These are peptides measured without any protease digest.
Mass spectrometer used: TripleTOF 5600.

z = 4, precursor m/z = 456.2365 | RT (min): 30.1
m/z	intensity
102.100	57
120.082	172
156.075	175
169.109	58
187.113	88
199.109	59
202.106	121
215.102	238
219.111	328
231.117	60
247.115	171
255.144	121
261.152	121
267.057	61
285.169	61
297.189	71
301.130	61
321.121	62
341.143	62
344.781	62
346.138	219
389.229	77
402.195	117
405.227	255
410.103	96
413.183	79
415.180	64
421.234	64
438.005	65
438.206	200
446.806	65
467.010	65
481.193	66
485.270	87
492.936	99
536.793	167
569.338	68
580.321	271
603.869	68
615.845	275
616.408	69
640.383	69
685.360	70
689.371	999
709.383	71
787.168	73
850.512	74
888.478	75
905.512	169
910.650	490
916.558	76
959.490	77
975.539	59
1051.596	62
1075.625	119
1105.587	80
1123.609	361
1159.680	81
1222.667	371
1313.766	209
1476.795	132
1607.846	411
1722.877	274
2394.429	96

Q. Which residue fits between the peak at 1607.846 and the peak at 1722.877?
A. Between the peaks lies a gap of 115.031, matching aspartate (D), for which the residue mass is 115.027.

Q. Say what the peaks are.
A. 689.371 y12^2, 1607.846 y14, 615.845 y11^2, 1722.877 y15, 580.321 y10^2, 215.102 b2, 346.138 b3, 156.075 y1, 120.082 F immonium, 536.793 y9^2, 1476.795 y13, 255.144 y2, 402.195 int KASD, 492.936 y13^3, 187.113 a2

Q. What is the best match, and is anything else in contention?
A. {"VDMVFASFIRKASDVH": "very strong, 99%"}

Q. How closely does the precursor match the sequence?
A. The error is -4.1 ppm, given a calculated m/z of 456.2384.